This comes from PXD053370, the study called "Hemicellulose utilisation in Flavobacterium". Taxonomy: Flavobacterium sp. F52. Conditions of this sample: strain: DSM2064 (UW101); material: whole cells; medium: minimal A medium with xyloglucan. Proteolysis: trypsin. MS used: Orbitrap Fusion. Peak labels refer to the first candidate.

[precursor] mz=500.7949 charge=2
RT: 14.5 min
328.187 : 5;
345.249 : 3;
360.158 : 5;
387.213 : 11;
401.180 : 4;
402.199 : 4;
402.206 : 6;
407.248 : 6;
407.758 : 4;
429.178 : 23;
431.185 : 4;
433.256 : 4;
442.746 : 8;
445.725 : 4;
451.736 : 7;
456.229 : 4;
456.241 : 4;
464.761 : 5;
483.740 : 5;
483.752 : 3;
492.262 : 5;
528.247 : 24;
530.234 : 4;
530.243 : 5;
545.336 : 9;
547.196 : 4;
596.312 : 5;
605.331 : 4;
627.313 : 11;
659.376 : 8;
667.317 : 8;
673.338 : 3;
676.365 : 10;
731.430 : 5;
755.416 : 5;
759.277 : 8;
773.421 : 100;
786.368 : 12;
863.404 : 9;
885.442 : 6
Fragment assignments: 345.249 [y3+ +VVK], 605.331 [y5+ +ME], 676.365 [y6+ +A], 773.421 [y7+ +P], 387.213 [y7++], 755.416 [b7+], 442.746 [y8-NH3++], 328.187 [int EVV], 360.158 [int MEV], 429.178 [int PAME], 528.247 [int PAMEV], 627.313 [int PAMEVV]
Peptide candidates:
* VKPAMEVVK [firm, 99%]
Formula: C45H81N11O12S; Calculated mass: 999.5787 Da; Error: -3.4 ppm; Explained intensity: 57%; Backbone bonds with an ion: 5 of 8; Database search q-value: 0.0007